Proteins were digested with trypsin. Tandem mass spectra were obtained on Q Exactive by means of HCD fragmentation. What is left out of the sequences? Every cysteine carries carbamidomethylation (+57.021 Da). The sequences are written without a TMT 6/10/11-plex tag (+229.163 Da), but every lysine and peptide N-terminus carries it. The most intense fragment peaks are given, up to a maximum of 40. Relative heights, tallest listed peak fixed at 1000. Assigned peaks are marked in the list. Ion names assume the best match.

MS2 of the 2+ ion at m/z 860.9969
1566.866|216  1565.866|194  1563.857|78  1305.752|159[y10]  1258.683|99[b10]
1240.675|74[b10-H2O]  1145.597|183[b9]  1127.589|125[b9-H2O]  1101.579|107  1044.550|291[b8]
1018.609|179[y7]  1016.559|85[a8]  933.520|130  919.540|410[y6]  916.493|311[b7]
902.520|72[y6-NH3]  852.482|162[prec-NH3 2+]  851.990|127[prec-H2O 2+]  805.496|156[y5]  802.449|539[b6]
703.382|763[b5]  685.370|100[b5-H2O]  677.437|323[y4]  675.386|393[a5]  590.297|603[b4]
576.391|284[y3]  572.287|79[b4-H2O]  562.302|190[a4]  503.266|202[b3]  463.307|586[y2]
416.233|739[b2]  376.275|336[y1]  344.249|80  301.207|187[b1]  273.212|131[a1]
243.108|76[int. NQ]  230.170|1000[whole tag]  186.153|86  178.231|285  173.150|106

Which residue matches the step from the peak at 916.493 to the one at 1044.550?
Observed difference: 128.057. Matching residue: glutamine (Q). Residue mass: 128.059.

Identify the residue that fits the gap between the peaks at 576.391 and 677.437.
A difference of 101.046 is observed; it matches threonine (T), residue mass 101.048.

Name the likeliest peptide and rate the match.
ADSSLVNQTISK
Estimated confidence: confident